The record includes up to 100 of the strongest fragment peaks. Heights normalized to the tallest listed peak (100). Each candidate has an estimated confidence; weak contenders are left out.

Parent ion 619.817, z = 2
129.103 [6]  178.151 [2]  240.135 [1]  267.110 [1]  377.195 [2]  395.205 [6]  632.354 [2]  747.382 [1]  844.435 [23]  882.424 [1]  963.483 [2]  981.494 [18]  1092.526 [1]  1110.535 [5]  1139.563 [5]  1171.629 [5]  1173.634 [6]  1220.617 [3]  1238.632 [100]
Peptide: KEHPDAWTRV
Confidence: 99%
Modifications: none
Monoisotopic mass: 1237.6204 Da
Explained intensity: 84%
Bond coverage: 5 of 9
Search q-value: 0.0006
From protein: Exportin-1 (XPO1, O14980)
Taxon: Homo sapiens
Order not shown by the fragments: A6-V10
Fragment assignments: 240.14: b2-H2O+, 377.20: b3-H2O+, 395.21: b3+, 632.35: y5+, 747.38: y6+, 844.44: y7+, 963.48: y8-H2O+, 981.49: y8+, 1092.53: y9-H2O+, 1110.54: y9+, 1238.63: precursor+

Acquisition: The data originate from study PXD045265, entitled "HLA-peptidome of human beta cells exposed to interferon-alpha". The sample was obtained from Homo sapiens. Experimental condition: strain: ECN90 beta-cell line; material: pancreatic beta cells; treatment: interferon-alpha; fraction: odd HPLC fractions pool. The peptides under study were measured in the absence of a protease digestion step. Spectra from Q Exactive HF.